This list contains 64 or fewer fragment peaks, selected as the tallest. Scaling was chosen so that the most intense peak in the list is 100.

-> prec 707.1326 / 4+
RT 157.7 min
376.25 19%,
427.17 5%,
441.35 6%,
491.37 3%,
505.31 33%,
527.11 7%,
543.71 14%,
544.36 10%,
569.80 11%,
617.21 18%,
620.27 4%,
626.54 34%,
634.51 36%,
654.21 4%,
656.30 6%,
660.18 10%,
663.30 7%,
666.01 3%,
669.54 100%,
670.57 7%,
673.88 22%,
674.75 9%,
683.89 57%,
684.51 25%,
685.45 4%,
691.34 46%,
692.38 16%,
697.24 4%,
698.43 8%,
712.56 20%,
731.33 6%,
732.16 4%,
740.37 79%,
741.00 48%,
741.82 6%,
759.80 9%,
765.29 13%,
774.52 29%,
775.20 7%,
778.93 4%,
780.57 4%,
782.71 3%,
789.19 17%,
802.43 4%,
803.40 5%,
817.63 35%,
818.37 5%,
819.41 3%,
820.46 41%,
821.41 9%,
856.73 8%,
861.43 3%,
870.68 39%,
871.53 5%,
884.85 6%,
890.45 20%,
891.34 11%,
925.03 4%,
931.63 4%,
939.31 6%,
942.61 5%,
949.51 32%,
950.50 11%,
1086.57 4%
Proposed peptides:
#1 (+229.16)-K(+229.16)FFQEEVIPYHEEWEK(+229.16): high, 99%
Modified residues: a TMT 6/10/11-plex tag on the N-terminus, a TMT 6/10/11-plex tag on K1 and a TMT 6/10/11-plex tag on K16; Elemental formula: C126[13C]12H200N25[15N]3O35; Calculated monoisotopic mass: 2824.5045 Da; Error: -1.1 ppm; Backbone bonds with an ion: 12 of 15; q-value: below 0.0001; Protein: Long-chain specific acyl-CoA dehydrogenase, mitochondrial (Acadl, P15650); Position in protein: 66-81; Species: Rattus norvegicus; Residues the ladder does not order: K1-F3, Q4-E5
Assigned peaks:
- 376.25: y1
- 441.35: b3(2+)
- 505.31: y2
- 543.71: y6(2+)
- 569.80: b5(2+)
- 626.54: b11(3+)
- 634.51: b6(2+)
- 669.54: b12(3+)
- 673.88: y8(2+)
- 683.89: b7(2+)
- 691.34: y3
- 692.38: y3 M+1
- 712.56: b13(3+)
- 740.37: b8(2+)
- 774.52: b14(3+)
- 789.19: b9(2+)
- 802.43: y4-18
- 803.40: y4-17
- 817.63: b15(3+)
- 820.46: y4
- 821.41: y4 M+1
- 870.68: b10(2+)
- 949.51: y5
- 950.50: y5 M+1
- 1086.57: y6

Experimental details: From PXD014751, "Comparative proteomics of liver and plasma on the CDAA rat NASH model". Source organism: Rattus norvegicus. Sample details: strain: Han Wistar (RjHan:WI); time: 12 weeks on diet; diet: CDAA and CSAA animals mixed in one TMT plex. The sample was digested using trypsin. These are CID spectra acquired on Orbitrap Fusion Lumos. Expect fragment mass errors of up to 0.5 m/z.